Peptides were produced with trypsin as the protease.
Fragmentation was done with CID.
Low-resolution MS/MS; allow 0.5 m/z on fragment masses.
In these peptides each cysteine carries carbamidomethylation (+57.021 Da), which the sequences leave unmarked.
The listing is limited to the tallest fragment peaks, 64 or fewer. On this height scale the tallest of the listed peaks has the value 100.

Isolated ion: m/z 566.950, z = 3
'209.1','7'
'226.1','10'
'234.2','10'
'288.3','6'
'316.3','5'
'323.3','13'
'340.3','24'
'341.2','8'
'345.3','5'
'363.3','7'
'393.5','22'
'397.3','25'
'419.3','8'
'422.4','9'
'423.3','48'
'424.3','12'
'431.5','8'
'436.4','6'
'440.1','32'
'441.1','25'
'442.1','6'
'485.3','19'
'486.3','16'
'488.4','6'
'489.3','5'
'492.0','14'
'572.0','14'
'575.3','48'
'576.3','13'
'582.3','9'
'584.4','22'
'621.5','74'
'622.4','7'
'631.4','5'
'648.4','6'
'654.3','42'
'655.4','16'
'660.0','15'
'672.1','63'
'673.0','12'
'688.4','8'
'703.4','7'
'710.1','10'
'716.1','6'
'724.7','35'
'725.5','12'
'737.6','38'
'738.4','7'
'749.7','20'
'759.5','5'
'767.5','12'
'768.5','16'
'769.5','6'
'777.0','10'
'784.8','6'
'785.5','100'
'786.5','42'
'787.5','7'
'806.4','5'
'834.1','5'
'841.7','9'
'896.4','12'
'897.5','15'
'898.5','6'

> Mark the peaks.
y2 +SK	234.2
y3 +E	363.3
y5 +PD	575.3
y5^2	288.3
y6 +L	688.4
y7 +P	785.5
y7^2	393.5
y10^2 +DNK	572.0
y11^2 +V	621.5
y12^2 +T	672.1
y13^2 +M	737.6
b2 +QP	226.1
b2-NH3	209.1
b6-H2O	654.3
b12-H2O^2	660.0
b14^2 or y14-H2O^2	777.0
b8-H2O or y8-NH3	896.4
y5+i	576.3

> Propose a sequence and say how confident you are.
1) QPMTVDNKPLPDESK | 0.99

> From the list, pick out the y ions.
y2, y3, y5, y6, y7, y10, y11, y12 and y13.